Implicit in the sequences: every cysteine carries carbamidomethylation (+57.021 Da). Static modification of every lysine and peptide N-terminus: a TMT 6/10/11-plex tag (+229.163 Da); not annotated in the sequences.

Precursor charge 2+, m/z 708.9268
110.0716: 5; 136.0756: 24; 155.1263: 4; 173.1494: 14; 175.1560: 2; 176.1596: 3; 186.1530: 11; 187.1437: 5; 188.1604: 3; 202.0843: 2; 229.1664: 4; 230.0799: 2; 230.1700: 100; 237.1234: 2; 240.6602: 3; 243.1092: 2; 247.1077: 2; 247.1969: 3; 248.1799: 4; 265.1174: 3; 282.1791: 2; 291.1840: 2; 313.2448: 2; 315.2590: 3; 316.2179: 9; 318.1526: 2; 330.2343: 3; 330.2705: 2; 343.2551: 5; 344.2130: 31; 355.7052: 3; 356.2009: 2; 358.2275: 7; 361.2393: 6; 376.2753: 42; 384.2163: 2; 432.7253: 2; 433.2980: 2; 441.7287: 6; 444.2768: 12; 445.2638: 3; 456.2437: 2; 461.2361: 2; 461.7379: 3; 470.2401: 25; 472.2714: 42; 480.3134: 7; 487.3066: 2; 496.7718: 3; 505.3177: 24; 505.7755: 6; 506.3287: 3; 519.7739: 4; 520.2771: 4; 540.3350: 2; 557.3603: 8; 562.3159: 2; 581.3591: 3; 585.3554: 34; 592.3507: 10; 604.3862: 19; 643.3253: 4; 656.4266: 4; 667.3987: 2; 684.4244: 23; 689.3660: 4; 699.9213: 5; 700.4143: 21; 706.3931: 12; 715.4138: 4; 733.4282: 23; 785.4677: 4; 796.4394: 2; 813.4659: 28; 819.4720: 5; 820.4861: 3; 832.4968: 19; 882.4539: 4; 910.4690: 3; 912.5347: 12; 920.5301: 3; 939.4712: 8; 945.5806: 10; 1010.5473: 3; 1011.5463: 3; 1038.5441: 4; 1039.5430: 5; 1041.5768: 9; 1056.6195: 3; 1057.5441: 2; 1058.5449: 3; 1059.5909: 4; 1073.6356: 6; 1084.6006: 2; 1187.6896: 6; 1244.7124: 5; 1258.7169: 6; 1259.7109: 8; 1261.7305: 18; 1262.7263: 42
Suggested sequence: NQLVEVEK, probability 99%
Formula: C57[13C]8H111N13[15N]2O19 | Bond coverage: 7 of 7 | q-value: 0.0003 | Observed mass: 1415.839 Da | Residues the ladder does not order: none
Labelled peaks:
376.28,y1
505.32,y2
604.39,y3
733.43,y4
832.50,y5
945.58,y6
1073.64,y7
344.21,b1
472.27,b2
585.36,b3
684.42,b4
813.47,b5
912.53,b6
1041.58,b7
487.31,y2-H2O
715.41,y4-H2O
1056.62,y7-NH3
667.40,b4-NH3
796.44,b5-NH3
316.22,a1
444.28,a2
557.36,a3
656.43,a4
785.47,a5
699.92,prec-H2O(2+)
700.41,prec-NH3(2+)
230.17,tag ion
Apparently also in the isolation window: LHTEGDGVYTLNSEK, charge 3, m/z 707.71; its peaks: b2 480.31, b3 581.36, y3 592.35, y4 706.39, y5 819.47, b6 882.45, y6 920.53, b7 939.47, b8 1038.54

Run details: The sample is from Canis lupus familiaris. Recorded for this sample: material: cerebrospinal fluid; multiplexed groups: intervertebral disc herniation and healthy control, with pooled internal standard. The peptides result from digestion with trypsin. Measurements were performed with Q Exactive Plus as the instrument.